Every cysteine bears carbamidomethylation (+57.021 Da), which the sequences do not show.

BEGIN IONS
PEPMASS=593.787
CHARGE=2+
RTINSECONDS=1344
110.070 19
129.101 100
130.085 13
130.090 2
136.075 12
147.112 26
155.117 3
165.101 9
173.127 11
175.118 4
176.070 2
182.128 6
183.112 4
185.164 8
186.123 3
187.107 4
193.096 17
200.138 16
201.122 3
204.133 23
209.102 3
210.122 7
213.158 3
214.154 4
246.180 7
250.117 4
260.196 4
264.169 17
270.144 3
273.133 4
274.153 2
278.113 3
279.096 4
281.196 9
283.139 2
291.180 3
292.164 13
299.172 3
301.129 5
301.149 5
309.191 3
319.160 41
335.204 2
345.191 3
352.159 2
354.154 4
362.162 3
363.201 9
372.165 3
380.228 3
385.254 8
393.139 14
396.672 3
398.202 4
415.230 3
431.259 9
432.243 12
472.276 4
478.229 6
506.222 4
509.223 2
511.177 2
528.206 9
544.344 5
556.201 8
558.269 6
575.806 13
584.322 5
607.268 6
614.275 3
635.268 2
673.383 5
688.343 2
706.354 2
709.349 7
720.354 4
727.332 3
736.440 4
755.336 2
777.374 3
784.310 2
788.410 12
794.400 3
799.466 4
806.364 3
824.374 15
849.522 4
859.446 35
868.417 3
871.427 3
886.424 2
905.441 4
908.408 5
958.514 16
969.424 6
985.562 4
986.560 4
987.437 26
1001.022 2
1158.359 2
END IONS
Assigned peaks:
147.112,y(1)
204.133,y(2)
319.160,y(3)
432.243,y(4)
709.349,y(6)
824.374,y(7)
987.437,y(8)
558.269,y(9)(2+)
200.138,b(2)
363.201,b(3)
478.229,b(4)
755.336,b(6)
868.417,b(7)
129.101,y(1)-18
130.085,y(1)-17
186.123,y(2)-18
187.107,y(2)-17
301.149,y(3)-18
806.364,y(7)-18
969.424,y(8)-18
182.128,b(2)-18
183.112,b(2)-17
345.191,b(3)-18
335.204,a(3)
727.332,a(6)
393.139,YDN internal
506.222,DNYI internal
556.201,YDNY internal
136.075,imm(Y)
Putative peptide: AKYDNYIN[Deamidated]GK
ID confidence: secure, 99%
Elemental formula: C53H79N13O18
Monoisotopic mass: 1185.5666 Da
Intensity explained: 49%
Bonds covered: 8 of 9
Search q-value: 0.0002
Protein: Aldehyde dehydrogenase (Fjoh_2967, A5FFM7)
Location: 12-21
Organism: Flavobacterium johnsoniae
Neutral mass: 1185.559 Da

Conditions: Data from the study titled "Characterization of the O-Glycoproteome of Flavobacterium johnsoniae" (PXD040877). Species sampled: Flavobacterium johnsoniae UW101. Recorded for this sample: strain: UW101; material: soluble fraction; extract: SDS-PAGE gel bands, trypsin digest. Cleaved with trypsin. The mass spectrometer was Orbitrap Fusion Lumos.